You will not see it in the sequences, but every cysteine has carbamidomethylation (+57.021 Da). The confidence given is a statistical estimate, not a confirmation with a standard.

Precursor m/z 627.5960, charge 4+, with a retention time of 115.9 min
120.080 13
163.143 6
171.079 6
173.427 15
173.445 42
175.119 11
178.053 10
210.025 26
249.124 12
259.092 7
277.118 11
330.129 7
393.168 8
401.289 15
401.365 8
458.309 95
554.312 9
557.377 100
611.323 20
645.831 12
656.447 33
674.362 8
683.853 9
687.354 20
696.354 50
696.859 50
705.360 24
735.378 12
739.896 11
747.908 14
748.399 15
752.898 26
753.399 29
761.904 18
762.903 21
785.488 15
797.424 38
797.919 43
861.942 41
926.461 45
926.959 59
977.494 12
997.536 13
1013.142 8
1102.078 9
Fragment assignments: 175.12: y1 | 401.29: y3 | 458.31: y4 | 557.38: y5 | 656.45: y6 | 785.49: y7 | 611.32: b6 | 997.54: b10 | 705.36: b14^2+ | 761.90: b15^2+ | 797.42: b16^2+ | 861.94: b17^2+ | 926.46: b18^2+ | 797.92: y15-17^2+ | 645.83: b13-18^2+ | 696.35: b14-18^2+ | 752.90: b15-18^2+ | 753.40: b15-17^2+ | 1102.08: b22-17^2+ | 259.09: internal EE | 330.13: internal AEE | 696.86: b14-18^2+ iso1 | 926.96: b18^2+ iso1
Suggested sequence: ARPQASLTATHSSTLAEEVVGLLR 90%
Bond coverage: 11 of 23; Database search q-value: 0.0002

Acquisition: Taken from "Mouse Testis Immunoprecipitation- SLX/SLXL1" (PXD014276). Organism(s): Mus musculus. Immunoprecipitation of SLX/SLXL1 from mouse testis lysate followed by mass spectrometry. Testes from wild type, Slx knockout, Slxl1 knockout and double knockout males were compared to identify interacting proteins. Conditions of this sample: material: testis lysate; treatment: SLX/SLXL1 antibody immunoprecipitation. The enzyme used for digestion was trypsin. Ion dissociation was performed by HCD.